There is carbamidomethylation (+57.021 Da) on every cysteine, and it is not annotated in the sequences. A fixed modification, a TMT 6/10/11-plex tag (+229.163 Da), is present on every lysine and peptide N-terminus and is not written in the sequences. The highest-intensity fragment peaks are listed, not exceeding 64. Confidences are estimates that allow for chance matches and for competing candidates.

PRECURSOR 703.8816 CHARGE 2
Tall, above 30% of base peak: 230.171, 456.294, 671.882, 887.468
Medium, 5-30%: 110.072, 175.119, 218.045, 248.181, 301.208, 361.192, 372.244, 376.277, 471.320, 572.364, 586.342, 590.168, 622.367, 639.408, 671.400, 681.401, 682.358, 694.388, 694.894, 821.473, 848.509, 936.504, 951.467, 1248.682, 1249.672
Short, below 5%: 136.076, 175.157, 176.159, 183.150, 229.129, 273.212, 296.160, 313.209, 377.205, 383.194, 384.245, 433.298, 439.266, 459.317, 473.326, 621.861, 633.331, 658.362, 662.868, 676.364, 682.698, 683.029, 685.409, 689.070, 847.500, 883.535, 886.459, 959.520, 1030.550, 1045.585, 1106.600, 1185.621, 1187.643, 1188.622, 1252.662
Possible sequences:
#1 M[Oxidation]ASLTSDPLAR (confidence 0.99)
Modifications: oxidation on M1
Calculated mass: 1405.7438 Da
Bond coverage: 5 of 10
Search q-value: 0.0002
Protein match: Arginine-glutamic acid dipeptide repeats protein (Rere, Q62901)
Protein positions: 1399-1409
Peak annotations: 175.119 [y1 +R]; 456.294 [y4 +PLA]; 658.362 [y6 +SD]; 959.520 [y9 +SLT]; 1030.550 [y10 +A]; 377.205 [b1 +M[Oxidation]]; 951.467 [b7]; 229.129 [y2-NH3]; 439.266 [y4-NH3]; 384.245 [b2-CH4SO]; 685.409 [b5-CH4SO]; 887.468 [b7-CH4SO]; 671.882 [precursor-CH4SO++]; 230.171 [intact tag]

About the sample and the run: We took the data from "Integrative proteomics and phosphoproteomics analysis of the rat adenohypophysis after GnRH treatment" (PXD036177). The sample was sourced from Rattus norvegicus. Conditions of this sample: material: adenohypophysis; multiplexed conditions: negative control and GnRH (gonadorelin) treated. Digestion of the proteins employed trypsin. MS instrument: Q Exactive HF | fragmentation: HCD.